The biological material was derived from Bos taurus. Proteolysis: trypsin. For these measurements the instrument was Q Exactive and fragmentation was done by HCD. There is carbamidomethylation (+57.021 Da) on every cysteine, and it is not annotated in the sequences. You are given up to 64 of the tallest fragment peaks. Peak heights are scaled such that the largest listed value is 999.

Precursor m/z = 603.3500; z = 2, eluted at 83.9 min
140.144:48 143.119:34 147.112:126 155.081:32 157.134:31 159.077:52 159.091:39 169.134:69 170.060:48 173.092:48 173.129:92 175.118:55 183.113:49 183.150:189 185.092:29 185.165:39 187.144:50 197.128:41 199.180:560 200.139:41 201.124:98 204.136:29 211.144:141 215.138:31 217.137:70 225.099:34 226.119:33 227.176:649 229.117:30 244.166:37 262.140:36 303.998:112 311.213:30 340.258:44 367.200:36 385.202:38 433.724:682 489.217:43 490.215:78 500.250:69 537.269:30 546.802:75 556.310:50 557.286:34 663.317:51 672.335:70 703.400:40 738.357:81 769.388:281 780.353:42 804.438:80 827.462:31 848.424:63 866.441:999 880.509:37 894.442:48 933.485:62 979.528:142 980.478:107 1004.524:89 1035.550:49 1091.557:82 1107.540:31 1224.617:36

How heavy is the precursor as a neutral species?
1204.685 Da, obtained as 2 × (m/z − 1.00728).

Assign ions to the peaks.
147.112: y1 +K | 204.136: y2 +G | 367.200: y3 +Y | 672.335: y6 +SFA | 769.388: y7 +P | 385.202: y7²⁺ | 866.441: y8 +P | 433.724: y8²⁺ | 979.528: y9 +I | 546.802: y10²⁺ +I | 227.176: b2 +LI | 340.258: b3 +I | 848.424: y8-H2O | 199.180: a2 | 183.150: int(IP-CO) | 185.092: int(PS) | 211.144: int(IP) | 500.250: int(PPSFA) | 663.317: int(PPSFAY)

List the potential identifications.
LIIPPSFAYGK (prob. 99%)

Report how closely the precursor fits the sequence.
Error in ppm: -0.1 (calculated m/z 603.3501).